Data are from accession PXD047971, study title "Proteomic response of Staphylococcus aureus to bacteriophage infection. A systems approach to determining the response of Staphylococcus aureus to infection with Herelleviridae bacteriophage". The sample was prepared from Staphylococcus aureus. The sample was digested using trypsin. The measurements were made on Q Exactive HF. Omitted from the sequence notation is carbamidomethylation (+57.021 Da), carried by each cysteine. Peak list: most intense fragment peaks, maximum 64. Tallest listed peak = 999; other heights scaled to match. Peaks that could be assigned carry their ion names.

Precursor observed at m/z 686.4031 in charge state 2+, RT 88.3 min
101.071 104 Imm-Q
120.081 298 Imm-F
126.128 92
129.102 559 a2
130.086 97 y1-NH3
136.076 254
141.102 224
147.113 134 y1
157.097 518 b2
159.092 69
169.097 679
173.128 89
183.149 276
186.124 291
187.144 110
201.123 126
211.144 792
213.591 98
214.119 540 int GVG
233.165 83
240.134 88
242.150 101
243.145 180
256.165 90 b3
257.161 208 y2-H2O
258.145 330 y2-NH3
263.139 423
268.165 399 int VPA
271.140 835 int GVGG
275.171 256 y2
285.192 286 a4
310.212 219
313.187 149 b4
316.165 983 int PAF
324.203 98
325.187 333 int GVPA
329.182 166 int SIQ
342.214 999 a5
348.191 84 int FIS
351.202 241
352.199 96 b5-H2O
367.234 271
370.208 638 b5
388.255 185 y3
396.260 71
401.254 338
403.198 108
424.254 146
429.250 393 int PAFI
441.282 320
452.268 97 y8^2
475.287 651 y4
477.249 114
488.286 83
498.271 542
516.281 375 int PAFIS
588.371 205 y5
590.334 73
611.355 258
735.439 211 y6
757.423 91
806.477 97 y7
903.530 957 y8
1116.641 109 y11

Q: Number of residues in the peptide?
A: Peptide length = 14 residues.

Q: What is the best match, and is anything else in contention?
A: VGVGGVPAFISIQK
Match probability: 0.99
Close rivals: nothing close

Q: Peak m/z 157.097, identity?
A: The peak at m/z 157.097 is b2: the first 2 residues (VG), charge 1+.

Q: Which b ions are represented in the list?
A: b2, b3, b4 and b5.

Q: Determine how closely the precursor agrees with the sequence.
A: A theoretical m/z of 686.4034 puts the error at -0.4 ppm.

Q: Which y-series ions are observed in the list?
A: y1, y2, y3, y4, y5, y6, y7, y8 and y11.